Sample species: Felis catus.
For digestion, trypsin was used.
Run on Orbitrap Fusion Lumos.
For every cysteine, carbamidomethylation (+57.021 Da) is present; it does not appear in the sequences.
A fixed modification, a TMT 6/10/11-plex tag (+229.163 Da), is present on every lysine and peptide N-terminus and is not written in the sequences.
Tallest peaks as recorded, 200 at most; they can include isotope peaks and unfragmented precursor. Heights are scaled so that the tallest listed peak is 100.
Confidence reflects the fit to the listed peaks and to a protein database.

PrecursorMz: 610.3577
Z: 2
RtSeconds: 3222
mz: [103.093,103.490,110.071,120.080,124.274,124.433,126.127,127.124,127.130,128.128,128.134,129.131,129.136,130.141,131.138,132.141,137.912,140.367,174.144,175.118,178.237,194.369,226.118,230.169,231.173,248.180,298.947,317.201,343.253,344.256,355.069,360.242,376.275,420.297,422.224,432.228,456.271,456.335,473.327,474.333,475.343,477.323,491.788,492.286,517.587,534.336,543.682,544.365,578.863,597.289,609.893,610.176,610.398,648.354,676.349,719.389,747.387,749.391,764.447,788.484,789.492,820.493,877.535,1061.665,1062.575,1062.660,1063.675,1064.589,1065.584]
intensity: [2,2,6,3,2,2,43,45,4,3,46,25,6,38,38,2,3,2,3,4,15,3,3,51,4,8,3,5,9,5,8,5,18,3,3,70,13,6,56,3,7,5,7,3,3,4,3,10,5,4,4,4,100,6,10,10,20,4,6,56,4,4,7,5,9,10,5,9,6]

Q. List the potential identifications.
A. SDPFAPK, probability 0.95

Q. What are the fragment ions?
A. 376.275 = y1 | 473.327 = y2 | 544.365 = y3 | 788.484 = y5 | 317.201 = b1 | 432.228 = b2 | 676.349 = b4 | 747.387 = b5 | 648.354 = a4 | 719.389 = a5 | 120.080 = F immonium | 230.169 = intact tag | 126.127 = tag reporter | 127.124 = tag reporter | 127.130 = tag reporter | 128.128 = tag reporter | 128.134 = tag reporter | 129.131 = tag reporter | 129.136 = tag reporter | 130.141 = tag reporter | 131.138 = tag reporter | 132.141 = tag reporter isotope | 231.173 = intact tag isotope | 474.333 = y2 isotope | 789.492 = y5 isotope

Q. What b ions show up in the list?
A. b1, b2, b4 and b5.